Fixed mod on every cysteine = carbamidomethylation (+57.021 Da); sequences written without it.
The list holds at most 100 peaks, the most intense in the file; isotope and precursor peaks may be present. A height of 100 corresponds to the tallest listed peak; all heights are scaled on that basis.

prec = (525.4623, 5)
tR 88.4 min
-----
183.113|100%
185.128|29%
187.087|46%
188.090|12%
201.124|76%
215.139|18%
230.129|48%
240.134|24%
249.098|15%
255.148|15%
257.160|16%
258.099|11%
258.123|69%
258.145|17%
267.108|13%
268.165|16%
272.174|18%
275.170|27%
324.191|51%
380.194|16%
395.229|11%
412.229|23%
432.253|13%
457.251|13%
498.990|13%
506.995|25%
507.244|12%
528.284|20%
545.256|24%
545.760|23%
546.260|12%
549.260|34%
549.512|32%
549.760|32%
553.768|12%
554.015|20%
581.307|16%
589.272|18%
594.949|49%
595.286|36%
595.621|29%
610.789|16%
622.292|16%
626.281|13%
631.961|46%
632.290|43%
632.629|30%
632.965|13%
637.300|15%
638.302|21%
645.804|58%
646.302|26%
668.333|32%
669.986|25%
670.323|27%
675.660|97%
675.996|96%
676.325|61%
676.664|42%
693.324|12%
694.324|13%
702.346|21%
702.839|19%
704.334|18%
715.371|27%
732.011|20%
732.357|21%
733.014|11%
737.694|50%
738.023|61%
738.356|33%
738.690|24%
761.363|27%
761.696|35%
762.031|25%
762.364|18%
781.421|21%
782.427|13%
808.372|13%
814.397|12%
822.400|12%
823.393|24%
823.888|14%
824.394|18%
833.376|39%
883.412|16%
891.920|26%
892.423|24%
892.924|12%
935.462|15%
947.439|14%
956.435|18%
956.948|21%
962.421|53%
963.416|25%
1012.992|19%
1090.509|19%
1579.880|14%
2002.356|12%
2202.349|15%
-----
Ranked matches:
  EVLAWLEHNQLAEKEEYEHQK 99%
Mass error: +1.4 ppm
Intensity explained: 60%
Bond coverage: 14 of 20
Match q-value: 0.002
Identified fragments: int. LA 185.128, a2 201.124, int. AW-CO 230.129, int. EH-H2O 249.098, y2-H2O 257.160, int. AW 258.123, y2-NH3 258.145, int. EH 267.108, y2 275.170, b3-H2O 324.191, int. LEH 380.194, b4-H2O 395.229, y3 412.229, y13^3 549.260, b5-H2O 581.307, y14^3 594.949, y14^3 13C 595.286, y14^3 13C2 595.621, y10^2 645.804, y10^2 13C 646.302, y16^3 675.660, y16^3 13C 675.996, y16^3 13C2 676.325, y16^3 13C3 676.664, y11-H2O^2 693.324, y11^2 702.346, y5 704.334, y17^3 737.694, y17^3 13C 738.023, y17^3 13C2 738.356, y17^3 13C3 738.690, y18^3 761.363, y18^3 13C 761.696, y18^3 13C2 762.031, y18^3 13C3 762.364, y13-H2O^2 814.397, y13^2 823.393, y13^2 13C 823.888, y13^2 13C2 824.394, y6 833.376, y14-NH3^2 883.412, y14^2 891.920, y14^2 13C 892.423, y14^2 13C2 892.924, y15-H2O^2 947.439, y15^2 956.435, y7 962.421, y7 13C 963.416, y16^2 1012.992, y8 1090.509

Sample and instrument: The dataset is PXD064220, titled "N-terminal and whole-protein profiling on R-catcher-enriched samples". The analysed material came from Homo sapiens. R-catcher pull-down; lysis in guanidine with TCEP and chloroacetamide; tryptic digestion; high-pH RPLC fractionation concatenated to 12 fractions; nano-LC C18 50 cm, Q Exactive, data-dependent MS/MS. Recorded for this sample: material: cell line lysate, R-catcher-enriched proteins; treatment: R-catcher pull-down (N-terminal arginylation binder); extract: whole-protein tryptic digest, high-pH RPLC fractionated; fraction: high-pH fraction 03. enzyme=trypsin. Note that the data were acquired on Q Exactive with HCD fragmentation.